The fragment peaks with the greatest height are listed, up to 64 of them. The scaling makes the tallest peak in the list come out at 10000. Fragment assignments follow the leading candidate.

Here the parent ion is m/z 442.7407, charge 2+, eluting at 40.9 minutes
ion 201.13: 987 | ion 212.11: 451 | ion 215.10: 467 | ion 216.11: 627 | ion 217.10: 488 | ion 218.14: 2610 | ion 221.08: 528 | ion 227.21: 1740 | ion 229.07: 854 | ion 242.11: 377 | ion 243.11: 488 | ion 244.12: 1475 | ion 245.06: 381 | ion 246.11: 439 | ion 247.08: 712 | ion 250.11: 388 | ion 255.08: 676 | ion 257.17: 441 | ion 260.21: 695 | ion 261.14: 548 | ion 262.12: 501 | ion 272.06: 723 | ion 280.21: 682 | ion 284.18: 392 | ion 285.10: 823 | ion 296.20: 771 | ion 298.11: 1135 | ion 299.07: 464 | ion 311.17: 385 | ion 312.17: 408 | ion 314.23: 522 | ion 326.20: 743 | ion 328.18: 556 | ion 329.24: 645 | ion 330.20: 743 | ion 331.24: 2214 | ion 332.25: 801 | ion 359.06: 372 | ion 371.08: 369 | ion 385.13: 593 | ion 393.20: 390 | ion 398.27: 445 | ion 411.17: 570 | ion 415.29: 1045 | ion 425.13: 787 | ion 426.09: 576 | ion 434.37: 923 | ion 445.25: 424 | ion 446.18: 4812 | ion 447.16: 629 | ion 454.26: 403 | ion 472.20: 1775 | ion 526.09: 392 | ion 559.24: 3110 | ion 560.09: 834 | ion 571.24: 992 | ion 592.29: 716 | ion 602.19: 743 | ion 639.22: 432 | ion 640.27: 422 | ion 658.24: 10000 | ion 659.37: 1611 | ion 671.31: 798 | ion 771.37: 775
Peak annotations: 218.14 (y2 +AK); 331.24 (y3 +I); 446.18 (y4 +D); 559.24 (y5 +I); 658.24 (y6 +V); 227.21 (b2 +(pyro)-QD); 326.20 (b3 +V); 201.13 (y2-NH3); 314.23 (y3-NH3); 298.11 (a3); 447.16 (y4 M+1); 560.09 (y5 M+1); 659.37 (y6 M+1)
Sequence: (pyro)-QDVIDIAK
Posterior probability: 99%
Formula: C39H65N9O14
Mass error: +2.0 ppm
Intensity explained: 49%
Cleavages seen: 5 of 7
Source protein: Biotin synthase (bioB, P53557)
Residues: 213-220
Neutral mass: 883.467 Da

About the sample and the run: In terms of species, the sample is from Bacillus subtilis subsp. subtilis NCIB 3610 = ATCC 6051 = DSM 10. The sample: strain: NCIB 3610; material: pellicle biofilm cells; time: 32 h. The peptides result from digestion with trypsin. The experiment used HCD for fragmentation. Fragment tolerance: 0.5 m/z.